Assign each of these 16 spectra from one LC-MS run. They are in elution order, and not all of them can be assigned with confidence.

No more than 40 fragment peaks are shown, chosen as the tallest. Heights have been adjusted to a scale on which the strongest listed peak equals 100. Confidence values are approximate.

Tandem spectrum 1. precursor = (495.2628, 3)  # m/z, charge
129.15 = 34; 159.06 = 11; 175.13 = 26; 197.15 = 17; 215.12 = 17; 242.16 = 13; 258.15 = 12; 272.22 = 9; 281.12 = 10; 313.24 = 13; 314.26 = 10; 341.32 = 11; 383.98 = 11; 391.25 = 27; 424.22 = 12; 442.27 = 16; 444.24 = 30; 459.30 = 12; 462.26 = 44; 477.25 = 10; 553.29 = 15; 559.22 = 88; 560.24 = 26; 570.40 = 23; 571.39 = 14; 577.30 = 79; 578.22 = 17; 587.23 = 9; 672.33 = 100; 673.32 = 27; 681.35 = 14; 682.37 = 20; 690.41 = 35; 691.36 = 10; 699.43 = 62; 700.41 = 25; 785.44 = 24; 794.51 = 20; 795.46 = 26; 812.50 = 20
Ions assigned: 175.13 (y1), 391.25 (y3), 462.26 (y4), 559.22 (y5), 672.33 (y6), 785.44 (y7), 242.16 (b2), 313.24 (b3), 442.27 (b4), 570.40 (b5), 699.43 (b6), 812.50 (b7), 444.24 (y4-18), 577.30 (y10-18^2), 424.22 (b4-18), 553.29 (b5-17), 681.35 (b6-18), 341.32 (b6-18^2), 794.51 (b7-18), 560.24 (y5 isotope), 673.32 (y6 isotope), 700.41 (b6 isotope)
Candidates, best first:
1) KIAEQELLD[Dehydrated]ASER | moderate

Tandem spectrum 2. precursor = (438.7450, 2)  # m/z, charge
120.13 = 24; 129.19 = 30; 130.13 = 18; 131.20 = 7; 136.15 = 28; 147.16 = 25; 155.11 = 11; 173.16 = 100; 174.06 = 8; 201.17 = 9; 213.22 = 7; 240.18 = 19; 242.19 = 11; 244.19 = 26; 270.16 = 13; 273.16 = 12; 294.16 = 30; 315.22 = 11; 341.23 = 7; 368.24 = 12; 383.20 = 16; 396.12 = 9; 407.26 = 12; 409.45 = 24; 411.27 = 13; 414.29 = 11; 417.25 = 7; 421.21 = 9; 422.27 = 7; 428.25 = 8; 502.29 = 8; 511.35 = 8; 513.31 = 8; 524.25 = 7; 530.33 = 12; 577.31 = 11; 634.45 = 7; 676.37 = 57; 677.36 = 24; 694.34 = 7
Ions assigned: 147.16 (y1), 294.16 (y2), 407.26 (y3), 676.37 (y6), 201.17 (b2), 341.23 (b4), 129.19 (y1-18), 240.18 (b3-18), 173.16 (a2), 120.13 (imm F), 677.36 (y6 isotope)
Candidates, best first:
1) SLGT[Dehydrated]ELFK | weak
2) SLGTE[Dehydrated]LFK | very weak
3) S[Dehydrated]LGTELFK | very weak
The doubt is over which residue is modified.
Source protein: Myosin-2 (MYH2, Q9UKX2) | Taxon: Homo sapiens

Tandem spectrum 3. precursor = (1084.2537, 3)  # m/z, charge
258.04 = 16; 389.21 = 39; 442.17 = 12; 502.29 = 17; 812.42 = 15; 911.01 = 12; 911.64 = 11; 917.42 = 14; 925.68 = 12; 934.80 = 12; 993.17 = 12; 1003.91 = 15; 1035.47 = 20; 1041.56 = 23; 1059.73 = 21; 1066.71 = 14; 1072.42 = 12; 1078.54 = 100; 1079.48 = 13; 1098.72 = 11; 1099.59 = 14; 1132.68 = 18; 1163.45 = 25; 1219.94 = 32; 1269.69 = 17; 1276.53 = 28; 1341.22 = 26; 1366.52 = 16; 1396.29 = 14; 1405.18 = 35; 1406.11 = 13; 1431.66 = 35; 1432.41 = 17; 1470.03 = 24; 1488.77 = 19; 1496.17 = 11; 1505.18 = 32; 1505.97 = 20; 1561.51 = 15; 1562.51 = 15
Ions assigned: 389.21 (y3), 502.29 (y4), 917.42 (y8), 1132.68 (y10), 1269.69 (y11), 1098.72 (y19^2), 1163.45 (y20^2), 1219.94 (y21^2), 1276.53 (y22^2), 1405.18 (y24^2), 1505.18 (y26^2), 1561.51 (y27^2), 1041.56 (y27^3), 442.17 (b4), 934.80 (b16^2), 1059.73 (b18^2), 1431.66 (b25^2), 1488.77 (b26^2), 812.42 (b7 or y14^2), 925.68 (b16-18^2 or b8), 1035.47 (b27^3 or y27-18^3)
Candidates, best first:
1) KLAEQELIETSERVQLLHSQNTSLINQK isolated at M+1 | weak
2) KLAEQELIETSERVQ[Deamidated]LLHSQNTSLINQK | very weak

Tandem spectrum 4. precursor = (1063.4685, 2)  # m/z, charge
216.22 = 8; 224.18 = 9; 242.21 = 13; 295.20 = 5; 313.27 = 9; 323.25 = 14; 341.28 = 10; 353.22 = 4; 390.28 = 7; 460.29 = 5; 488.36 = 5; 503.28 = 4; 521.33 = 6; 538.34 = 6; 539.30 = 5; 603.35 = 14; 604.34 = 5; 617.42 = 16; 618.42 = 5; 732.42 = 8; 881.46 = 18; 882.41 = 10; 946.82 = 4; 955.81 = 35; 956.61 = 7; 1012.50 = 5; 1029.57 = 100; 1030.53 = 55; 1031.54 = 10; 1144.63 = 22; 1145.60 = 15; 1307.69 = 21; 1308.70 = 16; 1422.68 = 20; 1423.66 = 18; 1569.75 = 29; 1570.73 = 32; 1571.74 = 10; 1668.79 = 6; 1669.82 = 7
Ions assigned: 390.28 (y3), 503.28 (y4), 618.42 (y5), 1030.53 (y9), 1145.60 (y10), 1308.70 (y11), 1423.66 (y12), 1570.73 (y13), 1669.82 (y14), 955.81 (y17^2), 216.22 (b2), 313.27 (b3), 1012.50 (y9-18), 295.20 (b3-18), 353.22 (b4-17), 538.34 (b6-18), 1031.54 (y9 isotope), 1571.74 (y13 isotope)
Candidates, best first:
1) TNPGSVFDYDPAEDN[Deamidated]IQSR | very weak
2) TNPGSVFDYDPAEDNIQSR isolated at M+1 | very weak
3) TN[Deamidated]PGSVFDYDPAEDNIQSR | very weak

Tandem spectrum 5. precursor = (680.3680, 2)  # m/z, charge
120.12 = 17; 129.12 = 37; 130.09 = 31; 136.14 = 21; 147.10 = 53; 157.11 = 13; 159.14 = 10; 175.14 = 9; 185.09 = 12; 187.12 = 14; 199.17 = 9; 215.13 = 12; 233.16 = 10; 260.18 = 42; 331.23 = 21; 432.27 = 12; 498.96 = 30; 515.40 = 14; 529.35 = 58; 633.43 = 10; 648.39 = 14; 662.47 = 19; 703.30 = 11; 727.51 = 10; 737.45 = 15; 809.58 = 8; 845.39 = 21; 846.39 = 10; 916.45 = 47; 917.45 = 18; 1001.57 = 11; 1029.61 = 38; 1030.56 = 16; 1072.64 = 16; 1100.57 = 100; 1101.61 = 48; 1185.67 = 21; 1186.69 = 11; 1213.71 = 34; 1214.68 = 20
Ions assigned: 147.10 (y1), 260.18 (y2), 331.23 (y3), 515.40 (y5), 727.51 (y7), 498.96 (y9^2), 633.43 (b5), 845.39 (b7), 916.45 (b8), 1029.61 (b9), 1100.57 (b10), 1213.71 (b11), 129.12 (y1-18), 1001.57 (a9), 1185.67 (a11), 136.14 (imm Y), 846.39 (b7 isotope), 917.45 (b8 isotope), 1030.56 (b9 isotope), 1101.61 (b10 isotope), 1214.68 (b11 isotope)
Candidates, best first:
1) [Formyl]-GYDLRPDAIAIK | moderate

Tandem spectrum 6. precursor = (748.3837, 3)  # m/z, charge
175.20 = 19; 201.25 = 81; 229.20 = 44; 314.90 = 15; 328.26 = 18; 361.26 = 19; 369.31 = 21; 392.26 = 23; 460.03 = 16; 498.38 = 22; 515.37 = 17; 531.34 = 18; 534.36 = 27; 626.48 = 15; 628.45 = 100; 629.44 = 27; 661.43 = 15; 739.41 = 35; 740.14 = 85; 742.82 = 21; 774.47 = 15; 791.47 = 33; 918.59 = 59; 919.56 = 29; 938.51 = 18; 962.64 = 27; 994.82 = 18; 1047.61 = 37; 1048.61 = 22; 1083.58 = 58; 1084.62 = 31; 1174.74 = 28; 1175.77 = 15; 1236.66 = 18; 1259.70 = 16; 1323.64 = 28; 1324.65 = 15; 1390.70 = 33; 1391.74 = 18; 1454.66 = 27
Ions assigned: 661.43 (y5), 774.47 (y6), 918.59 (y8), 460.03 (y8^2), 1047.61 (y9), 1390.70 (y12), 994.82 (y17^2), 369.31 (b3), 498.38 (b4), 626.48 (b5), 1083.58 (b9), 515.37 (y4-17 or y9-18^2), 742.82 (precursor-18^3), 919.56 (y8 isotope), 1048.61 (y9 isotope), 1084.62 (b9 isotope), 1391.74 (y12 isotope)
Candidates, best first:
1) [Formyl]-VKLEQQVDDLEGSLEQEKK | strong
Mods: formylation on the N-terminus | Residues the ladder does not order: V1-K2, Q6-V7, G12-S13, E15-K19

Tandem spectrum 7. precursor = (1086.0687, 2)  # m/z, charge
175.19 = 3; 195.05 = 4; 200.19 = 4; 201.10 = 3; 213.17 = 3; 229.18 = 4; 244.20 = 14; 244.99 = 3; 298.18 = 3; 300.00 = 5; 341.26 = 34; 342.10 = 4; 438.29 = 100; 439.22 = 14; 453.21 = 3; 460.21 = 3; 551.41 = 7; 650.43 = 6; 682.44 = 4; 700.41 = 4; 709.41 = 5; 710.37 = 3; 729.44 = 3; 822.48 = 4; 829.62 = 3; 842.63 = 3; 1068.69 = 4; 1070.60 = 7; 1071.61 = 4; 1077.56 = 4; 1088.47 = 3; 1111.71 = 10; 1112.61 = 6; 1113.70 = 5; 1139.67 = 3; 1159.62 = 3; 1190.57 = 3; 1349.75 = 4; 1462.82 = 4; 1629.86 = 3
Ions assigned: 244.20 (y2), 341.26 (y3), 438.29 (y4), 551.41 (y5), 709.41 (y7), 822.48 (y8), 829.62 (y15^2), 213.17 (b2), 700.41 (b7), 1070.60 (b10), 1349.75 (b12), 1462.82 (b13), 195.05 (b2-18), 682.44 (b7-18), 439.22 (y4 isotope), 1071.61 (b10 isotope)
Candidates, best first:
1) VLEGDSVKLEC[Trioxidation]QISAIPPPK | strong
Mods: trioxidation on C11 | Source protein: Myotilin (MYOT, Q9UBF9) | Taxon: Homo sapiens | Residues the ladder does not order: V1-L2, E3-D5, S6-V7, K8-E10, C11-Q12, S14-A15, P19-K20

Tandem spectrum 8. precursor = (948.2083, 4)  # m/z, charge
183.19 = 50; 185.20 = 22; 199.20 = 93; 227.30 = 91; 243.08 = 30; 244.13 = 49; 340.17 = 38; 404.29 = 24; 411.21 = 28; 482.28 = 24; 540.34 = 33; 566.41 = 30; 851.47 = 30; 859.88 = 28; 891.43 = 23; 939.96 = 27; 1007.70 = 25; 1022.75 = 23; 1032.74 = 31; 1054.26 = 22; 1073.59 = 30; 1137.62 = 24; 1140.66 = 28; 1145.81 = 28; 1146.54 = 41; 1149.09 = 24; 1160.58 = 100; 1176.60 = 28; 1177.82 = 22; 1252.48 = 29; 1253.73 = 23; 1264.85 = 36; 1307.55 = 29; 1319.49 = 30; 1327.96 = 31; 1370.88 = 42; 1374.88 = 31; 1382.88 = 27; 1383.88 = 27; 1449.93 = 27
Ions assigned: 404.29 (y4), 891.43 (y8), 1137.62 (y10), 1252.48 (y11), 1327.96 (y23^2), 1032.74 (y27^3), 1145.81 (y30^3), 227.30 (b2), 566.41 (b5), 1264.85 (b11), 1382.88 (y24-18^2), 199.20 (a2), 1176.60 (y20-18^2 or b31-18^3)
Candidates, best first:
1) LLEPLEAEIQQGVNLKEEDFNKDMN[Deamidated]EDNEGTVK | weak
2) LLEPLEAEIQ[Deamidated]QGVNLKEEDFNKDMNEDNEGTVK | very weak
3) LLEPLEAEIQQGVNLKEEDFNKDMNEDN[Deamidated]EGTVK | very weak
The doubt is over which residue is modified.

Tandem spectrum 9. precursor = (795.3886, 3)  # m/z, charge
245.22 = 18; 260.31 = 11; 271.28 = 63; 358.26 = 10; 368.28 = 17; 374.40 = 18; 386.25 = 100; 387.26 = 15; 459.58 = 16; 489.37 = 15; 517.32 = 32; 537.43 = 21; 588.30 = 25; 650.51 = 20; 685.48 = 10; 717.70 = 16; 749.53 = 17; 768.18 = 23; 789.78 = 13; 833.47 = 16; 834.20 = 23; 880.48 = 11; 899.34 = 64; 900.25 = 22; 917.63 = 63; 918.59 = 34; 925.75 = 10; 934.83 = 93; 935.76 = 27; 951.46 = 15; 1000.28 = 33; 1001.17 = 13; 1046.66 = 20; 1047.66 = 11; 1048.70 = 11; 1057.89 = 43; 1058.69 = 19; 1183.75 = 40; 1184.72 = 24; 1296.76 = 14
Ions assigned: 260.31 (y2), 374.40 (y3), 537.43 (y4), 650.51 (y5), 749.53 (y6), 917.63 (y8), 459.58 (y8^2), 1046.66 (y9), 1183.75 (y10), 1296.76 (y11), 717.70 (y12^2), 768.18 (y13^2), 833.47 (y14^2), 899.34 (y15^2), 934.83 (y16^2), 1000.28 (y17^2), 1057.89 (y18^2), 271.28 (b2), 386.25 (b3), 517.32 (b4), 588.30 (b5), 951.46 (b8), 925.75 (y16-18^2), 1048.70 (y18-18^2), 368.28 (b3-18), 358.26 (a3), 789.78 (precursor-18^3), 387.26 (b3 isotope), 918.59 (y8 isotope), 1047.66 (y9 isotope), 1184.72 (y10 isotope)
Candidates, best first:
1) [Formyl]-IEDMAMMTHLHEPAVLYNLK | strong
Mods: formylation on the N-terminus | Residues the ladder does not order: I1-E2, P13-A14, L19-K20

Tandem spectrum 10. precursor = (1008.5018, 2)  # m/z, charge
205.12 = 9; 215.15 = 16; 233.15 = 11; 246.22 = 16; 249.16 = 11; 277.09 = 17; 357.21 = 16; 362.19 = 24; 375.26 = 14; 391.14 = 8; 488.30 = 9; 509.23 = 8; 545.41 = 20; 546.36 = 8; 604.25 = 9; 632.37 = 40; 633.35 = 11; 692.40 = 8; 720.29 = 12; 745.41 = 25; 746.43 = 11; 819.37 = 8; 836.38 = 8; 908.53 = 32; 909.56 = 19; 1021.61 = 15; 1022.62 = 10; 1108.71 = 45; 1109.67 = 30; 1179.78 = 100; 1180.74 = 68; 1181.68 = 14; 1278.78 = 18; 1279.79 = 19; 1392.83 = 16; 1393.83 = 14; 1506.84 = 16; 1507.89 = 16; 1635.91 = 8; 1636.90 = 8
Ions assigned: 246.22 (y2), 375.26 (y3), 488.30 (y4), 545.41 (y5), 632.37 (y6), 745.41 (y7), 908.53 (y8), 1021.61 (y9), 1108.71 (y10), 1179.78 (y11), 1278.78 (y12), 1392.83 (y13), 1506.84 (y14), 1635.91 (y15), 233.15 (b2), 509.23 (b4), 836.38 (b7), 357.21 (y3-18), 215.15 (b2-18), 362.19 (b3-18), 720.29 (b6-17), 819.37 (b7-17), 205.12 (a2), 546.36 (y5 isotope), 633.35 (y6 isotope), 746.43 (y7 isotope), 909.56 (y8 isotope), 1022.62 (y9 isotope), 1109.67 (y10 isotope), 1180.74 (y11 isotope), 1393.83 (y13 isotope), 1507.89 (y14 isotope), 1636.90 (y15 isotope)
Candidates, best first:
1) MTFENNVASLYLSGIEVK isolated at M+1 | moderate
2) MTFEN[Deamidated]NVASLYLSGIEVK | very weak
3) MTFENN[Deamidated]VASLYLSGIEVK | very weak

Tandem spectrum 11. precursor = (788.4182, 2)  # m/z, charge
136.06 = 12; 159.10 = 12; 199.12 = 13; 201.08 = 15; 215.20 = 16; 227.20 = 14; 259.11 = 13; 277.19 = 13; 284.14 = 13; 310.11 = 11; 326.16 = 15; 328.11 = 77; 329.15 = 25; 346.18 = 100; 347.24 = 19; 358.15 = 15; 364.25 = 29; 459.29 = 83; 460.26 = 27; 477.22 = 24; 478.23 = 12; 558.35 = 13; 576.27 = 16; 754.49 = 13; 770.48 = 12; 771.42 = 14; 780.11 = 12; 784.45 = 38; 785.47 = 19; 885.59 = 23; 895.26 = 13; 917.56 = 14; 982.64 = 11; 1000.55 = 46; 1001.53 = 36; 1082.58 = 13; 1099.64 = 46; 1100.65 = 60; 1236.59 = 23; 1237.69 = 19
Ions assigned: 346.18 (y3), 459.29 (y4), 558.35 (y5), 784.45 (y7), 885.59 (y8), 1000.55 (y9), 1099.64 (y10), 277.19 (b2), 364.25 (b3), 477.22 (b4), 576.27 (b5), 201.08 (y2-17), 328.11 (y3-18), 1082.58 (y10-17), 259.11 (b2-18), 460.26 (y4 isotope), 785.47 (y7 isotope), 1001.53 (y9 isotope)
Candidates, best first:
1) [Formyl]-FTSIVDTPEVIQAK | strong
Mods: formylation on the N-terminus | Source protein: Nebulin (NEB, P20929) | Taxon: Homo sapiens | Residues the ladder does not order: F1-T2, P8-E9, Q12-K14

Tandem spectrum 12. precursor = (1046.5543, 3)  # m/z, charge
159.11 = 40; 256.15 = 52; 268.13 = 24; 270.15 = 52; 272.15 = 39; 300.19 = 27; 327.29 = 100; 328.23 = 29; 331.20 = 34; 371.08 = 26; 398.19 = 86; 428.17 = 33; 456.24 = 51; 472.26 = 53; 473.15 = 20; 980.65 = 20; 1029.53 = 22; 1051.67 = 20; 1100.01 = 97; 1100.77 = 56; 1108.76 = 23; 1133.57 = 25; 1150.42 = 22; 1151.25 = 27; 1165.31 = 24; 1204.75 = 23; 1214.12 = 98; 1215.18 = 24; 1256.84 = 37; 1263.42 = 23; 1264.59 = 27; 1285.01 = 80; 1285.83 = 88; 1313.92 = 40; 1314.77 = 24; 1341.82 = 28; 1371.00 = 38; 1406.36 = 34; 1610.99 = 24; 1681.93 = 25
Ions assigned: 331.20 (y3), 1108.76 (y10), 1610.99 (y15), 1681.93 (y16), 1051.67 (y20^2), 1100.01 (y21^2), 1150.42 (y22^2), 1256.84 (y24^2), 1285.01 (y25^2), 1341.82 (y26^2), 270.15 (b3), 456.24 (b4), 428.17 (y4-18 or a4), 159.11 (imm W)
Candidates, best first:
1) GVLWIGPDTPGYTVASSAQQ[Deamidated]HSLVLLDVGR | weak
2) GVLWIGPDTPGYTVASSAQ[Deamidated]QHSLVLLDVGR | weak
The doubt is over which residue is modified.
Source protein: Obscurin (OBSCN, Q5VST9) | Taxon: Homo sapiens

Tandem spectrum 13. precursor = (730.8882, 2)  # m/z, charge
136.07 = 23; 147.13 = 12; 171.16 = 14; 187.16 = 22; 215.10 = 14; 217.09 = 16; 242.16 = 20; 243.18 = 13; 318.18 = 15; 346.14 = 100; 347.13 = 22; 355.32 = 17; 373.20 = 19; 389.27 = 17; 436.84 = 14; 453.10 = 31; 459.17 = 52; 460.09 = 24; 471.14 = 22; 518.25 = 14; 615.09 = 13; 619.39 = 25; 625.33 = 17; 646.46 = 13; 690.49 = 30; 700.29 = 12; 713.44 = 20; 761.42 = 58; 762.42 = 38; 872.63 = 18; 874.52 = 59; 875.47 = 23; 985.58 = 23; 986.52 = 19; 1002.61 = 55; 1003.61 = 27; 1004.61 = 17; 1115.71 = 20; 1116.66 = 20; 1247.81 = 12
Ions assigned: 147.13 (y1), 389.27 (y3), 518.25 (y4), 619.39 (y5), 690.49 (y6), 761.42 (y7), 874.52 (y8), 1002.61 (y9), 1115.71 (y10), 215.10 (b2), 346.14 (b3), 459.17 (b4), 700.29 (b6), 985.58 (y9-17), 615.09 (y11-18^2), 187.16 (a2), 318.18 (a3), 875.47 (y8 isotope), 1003.61 (y9 isotope)
Candidates, best first:
1) [Formyl]-SVMLQIAATELEK | moderate

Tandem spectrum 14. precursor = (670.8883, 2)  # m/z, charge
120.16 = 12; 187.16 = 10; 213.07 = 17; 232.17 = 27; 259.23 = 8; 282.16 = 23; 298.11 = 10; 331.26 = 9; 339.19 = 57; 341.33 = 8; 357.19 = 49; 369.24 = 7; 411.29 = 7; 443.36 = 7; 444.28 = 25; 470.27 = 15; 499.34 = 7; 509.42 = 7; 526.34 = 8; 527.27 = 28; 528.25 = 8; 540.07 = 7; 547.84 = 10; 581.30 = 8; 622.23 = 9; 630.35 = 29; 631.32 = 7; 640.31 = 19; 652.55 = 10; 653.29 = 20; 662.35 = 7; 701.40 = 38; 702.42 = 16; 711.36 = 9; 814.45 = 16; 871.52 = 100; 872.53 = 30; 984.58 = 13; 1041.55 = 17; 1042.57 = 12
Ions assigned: 232.17 (y2), 331.26 (y3), 444.28 (y4), 630.35 (y5), 701.40 (y6), 814.45 (y7), 871.52 (y8), 984.58 (y9), 1041.55 (y10), 213.07 (b2), 357.19 (b4), 470.27 (b5), 527.27 (b6), 640.31 (b7), 711.36 (b8), 282.16 (b3-18), 339.19 (b4-18), 509.42 (b6-18), 499.34 (a6), 528.25 (b6 isotope), 631.32 (y5 isotope), 702.42 (y6 isotope), 872.53 (y8 isotope), 1042.57 (y10 isotope)
Candidates, best first:
1) [Formyl]-IASGLGLAWIVGR | strong
Mods: formylation on the N-terminus | Source protein: Glutathione S-transferase 3, mitochondrial (MGST3, O14880) | Taxon: Homo sapiens | Residues the ladder does not order: I1-A2, G12-R13

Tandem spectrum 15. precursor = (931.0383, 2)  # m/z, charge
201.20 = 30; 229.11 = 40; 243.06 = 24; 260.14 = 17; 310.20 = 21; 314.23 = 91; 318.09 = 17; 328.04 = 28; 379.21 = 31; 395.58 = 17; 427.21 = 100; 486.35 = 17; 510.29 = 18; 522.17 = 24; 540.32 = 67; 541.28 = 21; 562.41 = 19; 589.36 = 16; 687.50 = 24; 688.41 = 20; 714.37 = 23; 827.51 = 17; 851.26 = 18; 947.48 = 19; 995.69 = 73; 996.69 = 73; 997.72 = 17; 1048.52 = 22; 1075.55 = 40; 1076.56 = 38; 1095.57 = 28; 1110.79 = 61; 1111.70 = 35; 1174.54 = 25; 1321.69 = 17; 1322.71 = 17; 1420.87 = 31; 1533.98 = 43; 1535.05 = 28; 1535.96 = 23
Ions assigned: 260.14 (y2), 486.35 (y4), 714.37 (y6), 827.51 (y7), 995.69 (y9), 1110.79 (y10), 1420.87 (y13), 1533.98 (y14), 229.11 (b2), 328.04 (b3), 243.06 (y2-17), 310.20 (b3-18), 201.20 (a2), 510.29 (a5), 1111.70 (y10 isotope), 1535.05 (y14 isotope)
Candidates, best first:
1) EVVLD[Dehydrated]NVDPAILDLIIK | moderate
2) EVVLDNVD[Dehydrated]PAILDLIIK | very weak
The doubt is over which residue is modified.
Source protein: Kelch-like protein 41 (KLHL41, O60662) | Taxon: Homo sapiens

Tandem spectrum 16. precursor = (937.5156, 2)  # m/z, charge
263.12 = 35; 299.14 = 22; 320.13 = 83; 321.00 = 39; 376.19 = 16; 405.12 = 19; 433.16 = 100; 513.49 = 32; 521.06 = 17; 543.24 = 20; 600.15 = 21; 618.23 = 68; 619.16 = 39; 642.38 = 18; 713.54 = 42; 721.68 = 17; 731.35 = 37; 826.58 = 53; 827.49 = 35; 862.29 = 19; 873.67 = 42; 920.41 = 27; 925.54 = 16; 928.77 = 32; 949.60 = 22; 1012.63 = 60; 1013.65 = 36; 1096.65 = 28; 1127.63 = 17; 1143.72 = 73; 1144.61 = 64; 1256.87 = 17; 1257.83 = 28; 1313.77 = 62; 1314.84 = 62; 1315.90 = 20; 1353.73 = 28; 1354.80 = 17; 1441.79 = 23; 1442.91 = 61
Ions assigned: 513.49 (y4), 642.38 (y5), 713.54 (y6), 826.58 (y7), 925.54 (y8), 1012.63 (y9), 1143.72 (y10), 1256.87 (y11), 1313.77 (y12), 1441.79 (y13), 721.68 (y13^2), 263.12 (b2), 320.13 (b3), 433.16 (b4), 618.23 (b6), 731.35 (b7), 862.29 (b8), 949.60 (b9), 543.24 (b5-18), 600.15 (b6-18), 405.12 (a4), 928.77 (precursor-18^2), 827.49 (y7 isotope), 1013.65 (y9 isotope), 1144.61 (y10 isotope), 1314.84 (y12 isotope)
Candidates, best first:
1) [Formyl]-YAGLQGLMSVLAEIRPK | strong
Mods: formylation on the N-terminus | Source protein: Glycogen debranching enzyme (AGL, P35573) | Taxon: Homo sapiens | Residues the ladder does not order: Y1-A2, I14-K17

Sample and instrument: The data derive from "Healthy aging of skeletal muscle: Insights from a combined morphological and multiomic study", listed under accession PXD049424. Organism(s): Homo sapiens. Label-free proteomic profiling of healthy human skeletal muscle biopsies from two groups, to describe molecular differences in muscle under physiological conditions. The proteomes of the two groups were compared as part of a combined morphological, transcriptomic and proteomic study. Sample conditions: material: skeletal muscle biopsy; clinical group: healthy (no neuromuscular disorder); extract: whole tissue protein lysate, tryptic digest. Digestion of the proteins employed trypsin. Tandem mass spectra were obtained on Orbitrap Fusion Lumos by means of HCD fragmentation. Fragments were measured at unit resolution, so match them within 0.5 m/z.